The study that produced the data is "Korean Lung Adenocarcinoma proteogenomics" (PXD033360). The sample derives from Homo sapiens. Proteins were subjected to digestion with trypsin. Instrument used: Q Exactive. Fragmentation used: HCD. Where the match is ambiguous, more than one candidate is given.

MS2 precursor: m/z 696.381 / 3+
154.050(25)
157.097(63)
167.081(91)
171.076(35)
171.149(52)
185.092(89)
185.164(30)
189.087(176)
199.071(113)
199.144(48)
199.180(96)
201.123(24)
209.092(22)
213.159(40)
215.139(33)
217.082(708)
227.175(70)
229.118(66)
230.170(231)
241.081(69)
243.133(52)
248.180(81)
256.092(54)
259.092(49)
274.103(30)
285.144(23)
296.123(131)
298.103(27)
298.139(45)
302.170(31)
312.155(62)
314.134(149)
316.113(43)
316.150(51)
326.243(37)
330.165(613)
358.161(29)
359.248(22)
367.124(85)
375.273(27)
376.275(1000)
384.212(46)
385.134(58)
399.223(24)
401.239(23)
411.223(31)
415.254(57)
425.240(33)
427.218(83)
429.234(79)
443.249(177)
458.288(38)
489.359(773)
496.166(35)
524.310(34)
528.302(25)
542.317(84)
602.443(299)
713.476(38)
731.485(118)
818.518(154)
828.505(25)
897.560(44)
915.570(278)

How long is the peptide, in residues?
Peptide length = 17 residues.

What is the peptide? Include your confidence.
SELIVVEEGSEPSELIK(tmt)
Conf.: 99%

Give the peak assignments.
- 376.275: y1
- 489.359: y2
- 602.443: y3
- 731.485: y4
- 818.518: y5
- 915.570: y6
- 458.288: y6 2+
- 217.082: b2
- 330.165: b3
- 443.249: b4
- 542.317: b5
- 359.248: y1-NH3
- 713.476: y4-H2O
- 897.560: y6-H2O
- 199.071: b2-H2O
- 312.155: b3-H2O
- 425.240: b4-H2O
- 524.310: b5-H2O
- 189.087: a2
- 302.170: a3
- 415.254: a4
- 157.097: int(PS-CO)
- 167.081: int(PS-H2O)
- 171.149: int(VV-CO)
- 185.092: int(PS)
- 185.164: int(IV-CO)
- 199.144: int(VV)
- 199.180: int(LI-CO)
- 201.123: int(VE-CO)
- 213.159: int(IV)
- 215.139: int(EL-CO)
- 227.175: int(LI)
- 229.118: int(VE)
- 241.081: int(EE-H2O)
- 243.133: int(EL)
- 256.092: int(EGS-H2O)
- 259.092: int(EE)
- 274.103: int(EGS)
- 296.123: int(SEP-H2O)
- 298.103: int(EEG-H2O)
- 314.134: int(SEP)
- 316.113: int(EEG)
- 326.243: int(LIV)
- 358.161: int(VEE)
- 427.218: int(PSEL)
- 230.170: tag ion

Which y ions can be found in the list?
y1, y2, y3, y4, y5 and y6.